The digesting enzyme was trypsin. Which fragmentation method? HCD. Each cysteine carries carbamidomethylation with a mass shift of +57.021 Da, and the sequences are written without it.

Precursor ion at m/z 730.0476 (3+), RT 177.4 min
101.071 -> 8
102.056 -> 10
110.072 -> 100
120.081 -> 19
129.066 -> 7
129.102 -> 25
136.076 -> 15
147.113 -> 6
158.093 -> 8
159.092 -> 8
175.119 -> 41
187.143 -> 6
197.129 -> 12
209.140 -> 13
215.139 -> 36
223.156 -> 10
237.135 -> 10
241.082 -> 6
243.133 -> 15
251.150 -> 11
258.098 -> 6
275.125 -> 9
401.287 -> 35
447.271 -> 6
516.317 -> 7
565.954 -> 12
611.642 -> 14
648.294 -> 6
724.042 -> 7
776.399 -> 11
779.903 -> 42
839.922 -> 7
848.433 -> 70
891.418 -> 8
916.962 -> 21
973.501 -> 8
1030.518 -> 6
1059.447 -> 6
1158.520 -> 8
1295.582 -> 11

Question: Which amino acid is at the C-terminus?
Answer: The residue is arginine (R).

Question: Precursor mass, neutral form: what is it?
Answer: Neutral mass = 3 × (m/z − 1.00728) = 2187.121 Da.

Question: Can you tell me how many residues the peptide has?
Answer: 18 residues long.

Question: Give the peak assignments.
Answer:
mz,ion
101.071,Q immonium
102.056,a1
110.072,H immonium
158.093,y1-NH3
175.119,y1
209.140,internal HV-CO
215.139,a2
223.156,internal LH-CO
237.135,internal HV
243.133,b2
251.150,internal LH
275.125,internal HH
401.287,y3
516.317,y4
611.642,y15 3+
724.042,precursor-H2O 3+
776.399,y6
779.903,y13 2+
839.922,y14-NH3 2+
848.433,y14 2+
891.418,y7
916.962,y15 2+
973.501,y16 2+

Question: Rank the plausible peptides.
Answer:
#1 EILHHVNQAVRDMEDLLR [0.99]